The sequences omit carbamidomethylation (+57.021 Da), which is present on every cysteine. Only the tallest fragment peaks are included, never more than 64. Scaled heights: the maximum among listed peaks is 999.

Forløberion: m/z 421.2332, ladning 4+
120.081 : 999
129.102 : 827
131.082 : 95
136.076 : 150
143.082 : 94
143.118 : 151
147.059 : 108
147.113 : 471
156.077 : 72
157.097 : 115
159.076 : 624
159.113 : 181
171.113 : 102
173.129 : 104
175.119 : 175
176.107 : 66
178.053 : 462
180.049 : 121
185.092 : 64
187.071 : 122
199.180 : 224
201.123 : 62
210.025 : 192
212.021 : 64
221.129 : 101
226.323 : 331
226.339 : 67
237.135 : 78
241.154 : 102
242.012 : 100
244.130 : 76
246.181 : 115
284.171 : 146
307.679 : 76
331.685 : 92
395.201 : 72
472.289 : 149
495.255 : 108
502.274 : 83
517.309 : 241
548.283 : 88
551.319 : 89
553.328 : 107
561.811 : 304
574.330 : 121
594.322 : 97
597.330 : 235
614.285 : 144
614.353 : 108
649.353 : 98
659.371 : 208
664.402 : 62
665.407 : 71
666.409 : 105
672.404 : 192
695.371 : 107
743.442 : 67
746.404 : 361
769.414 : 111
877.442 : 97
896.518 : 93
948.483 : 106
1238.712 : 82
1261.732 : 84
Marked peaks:
147.113,y1
284.171,y2
896.518,y7
1238.712,y10
187.071,b2
129.102,y1-H2O
395.201,y3-H2O
159.076,a2
Candidates:
- DAASVDKVLELKEHK (highly likely)
Modified residues: none
Calculated mass: 1680.9046 Da
Intensity explained: 23%
Cleavages seen: 5 of 14
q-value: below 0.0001
Residues whose order the peaks leave open: D1-A2, A3-V5, D6-V8, L9-E13

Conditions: Sampled organism(s): Rattus norvegicus. Sample conditions: strain: Brown Norway; material: visual cortex; treatment: orchiectomy. The sample was digested using trypsin. Instrument used: Orbitrap Exploris 480.